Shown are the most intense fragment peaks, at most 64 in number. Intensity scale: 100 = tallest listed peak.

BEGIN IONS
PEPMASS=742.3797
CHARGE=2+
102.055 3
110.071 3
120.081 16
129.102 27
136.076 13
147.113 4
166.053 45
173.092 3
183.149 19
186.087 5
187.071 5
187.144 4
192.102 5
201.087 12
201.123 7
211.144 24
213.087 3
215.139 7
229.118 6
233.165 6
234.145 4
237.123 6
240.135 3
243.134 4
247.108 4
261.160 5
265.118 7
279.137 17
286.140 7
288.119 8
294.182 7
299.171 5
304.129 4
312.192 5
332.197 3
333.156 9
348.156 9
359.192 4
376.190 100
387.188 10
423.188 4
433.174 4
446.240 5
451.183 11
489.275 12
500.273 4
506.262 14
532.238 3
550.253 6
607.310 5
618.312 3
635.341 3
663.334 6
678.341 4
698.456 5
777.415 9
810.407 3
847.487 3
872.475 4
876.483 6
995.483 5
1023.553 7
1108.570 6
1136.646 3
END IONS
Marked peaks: 166.053 [y1 +M[Oxidation]] | 279.137 [y2 +L] | 376.190 [y3 +P] | 489.275 [y4 +L] | 265.118 [b2 +YT] | 451.183 [b4 +GE] | 550.253 [b5 +V] | 663.334 [b6 +I] | 810.407 [b7 +F] | 995.483 [b9 +AN] | 1108.570 [b10 +L] | 215.139 [y2-CH4SO] | 312.192 [y3-CH4SO] | 247.108 [b2-H2O] | 304.129 [b3-H2O] | 433.174 [b4-H2O] | 532.238 [b5-H2O] | 237.123 [a2] | 423.188 [a4] | 635.341 [a6] | 183.149 [int. LP-CO] | 186.087 [int. AN] | 187.071 [int. GE] | 201.123 [int. EV-CO] | 211.144 [int. LP] | 229.118 [int. EV] | 233.165 [int. IF-CO] | 261.160 [int. IF] | 286.140 [int. GEV] | 288.119 [int. TGE] | 299.171 [int. ANL] | 332.197 [int. IFA] | 333.156 [int. FAN] | 387.188 [int. TGEV] | 446.240 [int. IFAN] | 102.055 [imm. E] | 120.081 [imm. F] | 136.076 [imm. Y]
Best hit: YTGEVIFANLPLM[Oxidation]
P(correct): 0.99
Molecular formula: C69H106N14O20S | Calculated monoisotopic mass: 1482.7429 Da | Error: +1.3 ppm | Share of listed intensity explained: 72% | Measured neutral mass: 1482.745 Da | Stretches of unproven order: Y1-T2, G3-E4, A8-N9

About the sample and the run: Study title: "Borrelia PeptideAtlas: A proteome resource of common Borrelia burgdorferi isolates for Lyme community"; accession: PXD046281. Derived from Borreliella burgdorferi. Sample details: run type: fraction series; strain: B31-5A4; extract: total proteome, high pH reversed-phase fractionation; fraction: fraction 7.